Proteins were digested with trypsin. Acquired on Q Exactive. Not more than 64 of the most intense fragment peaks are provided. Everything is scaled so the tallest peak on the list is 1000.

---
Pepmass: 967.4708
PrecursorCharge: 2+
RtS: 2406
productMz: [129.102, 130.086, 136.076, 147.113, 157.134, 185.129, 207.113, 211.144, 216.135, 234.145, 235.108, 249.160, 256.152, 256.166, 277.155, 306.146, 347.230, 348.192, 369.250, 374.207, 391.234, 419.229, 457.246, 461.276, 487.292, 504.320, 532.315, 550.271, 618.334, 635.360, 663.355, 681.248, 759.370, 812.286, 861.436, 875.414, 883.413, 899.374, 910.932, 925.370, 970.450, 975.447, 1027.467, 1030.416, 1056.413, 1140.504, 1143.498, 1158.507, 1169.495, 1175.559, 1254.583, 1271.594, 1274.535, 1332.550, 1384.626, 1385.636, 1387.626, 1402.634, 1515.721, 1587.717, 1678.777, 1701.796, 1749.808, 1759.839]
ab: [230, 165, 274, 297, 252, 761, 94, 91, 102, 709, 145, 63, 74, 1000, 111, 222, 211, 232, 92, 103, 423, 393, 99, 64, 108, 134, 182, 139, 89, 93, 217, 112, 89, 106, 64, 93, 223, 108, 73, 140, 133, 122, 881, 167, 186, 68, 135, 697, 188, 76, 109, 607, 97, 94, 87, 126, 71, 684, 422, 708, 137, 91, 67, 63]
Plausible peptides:
1. LAAYLMLMGSPSQSDISK and a sodium ion in place of a proton (+21.982 Da), position not fixed by the fragments [fairly confident]
Observed mass: 1932.927 Da
Fragment assignments:
129.102: y1-18
130.086: y1-17
136.076: Y immonium
147.113: y1
157.134: a2
185.129: b2
207.113: int AY-28
216.135: y2-18
234.145: y2
235.108: int AY
249.160: int YL-28
256.166: b3
277.155: int YL
306.146: int AAY
347.230: y3
348.192: int AYL
391.234: a4
419.229: b4
504.320: a5
532.315: b5
635.360: a6
663.355: b6
875.414: y16(2+)
883.413: y8
910.932: y17(2+)
970.450: y9
1027.467: y10
1140.504: y11-18
1158.507: y11
1271.594: y12
1384.626: y13-18
1385.636: y13-18 13C
1402.634: y13
1515.721: y14
1587.717: b15
1678.777: y15
1749.808: y16